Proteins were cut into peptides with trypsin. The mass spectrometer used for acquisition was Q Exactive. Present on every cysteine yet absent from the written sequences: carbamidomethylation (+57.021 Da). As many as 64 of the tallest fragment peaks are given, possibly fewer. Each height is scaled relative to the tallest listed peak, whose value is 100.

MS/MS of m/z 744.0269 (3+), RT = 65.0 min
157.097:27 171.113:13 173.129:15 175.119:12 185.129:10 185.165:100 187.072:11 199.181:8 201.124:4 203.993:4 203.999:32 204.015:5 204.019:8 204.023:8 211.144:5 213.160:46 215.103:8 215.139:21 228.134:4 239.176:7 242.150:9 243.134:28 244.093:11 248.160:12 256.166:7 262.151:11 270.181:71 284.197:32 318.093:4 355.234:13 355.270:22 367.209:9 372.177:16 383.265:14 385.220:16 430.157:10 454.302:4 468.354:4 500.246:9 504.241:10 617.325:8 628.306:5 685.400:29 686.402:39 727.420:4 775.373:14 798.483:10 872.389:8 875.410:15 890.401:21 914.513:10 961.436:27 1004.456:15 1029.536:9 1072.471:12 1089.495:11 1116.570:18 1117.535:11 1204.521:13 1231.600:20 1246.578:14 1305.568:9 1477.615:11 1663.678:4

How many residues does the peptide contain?
Residues: 21.

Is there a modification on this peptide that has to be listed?
No, none to report.

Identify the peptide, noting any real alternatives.
1. LVGLLAGEGDTDQADFQDHTK, 0.99

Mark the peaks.
157.097: int(VG) | 171.113: int(GL) | 185.129: int(LA) | 185.165: a2 | 187.072: int(GE) | 213.160: b2 | 242.150: int(LAG) | 244.093: int(DQ) | 248.160: y2 | 270.181: b3 | 284.197: int(GLL) | 355.234: int(GLLA) | 355.270: a4 | 367.209: y3-H2O | 383.265: b4 | 385.220: y3 | 430.157: int(DQAD) | 500.246: y4 | 628.306: y5 | 775.373: y6 | 872.389: y7-H2O | 890.401: y7 | 961.436: y8 | 1072.471: y9-NH3 | 1089.495: y9 | 1204.521: y10 | 1305.568: y11 | 1477.615: y13 | 1663.678: y15
Probable second peptide in the scan: IEELEEELEAER, 2+, precursor 744.86. Ions: 175.119: y1 | 243.134: b2 | 372.177: b3 | 504.241: y4 | 617.325: y5 | 875.410: y7 | 1004.456: y8 | 1117.535: y9 | 1246.578: y10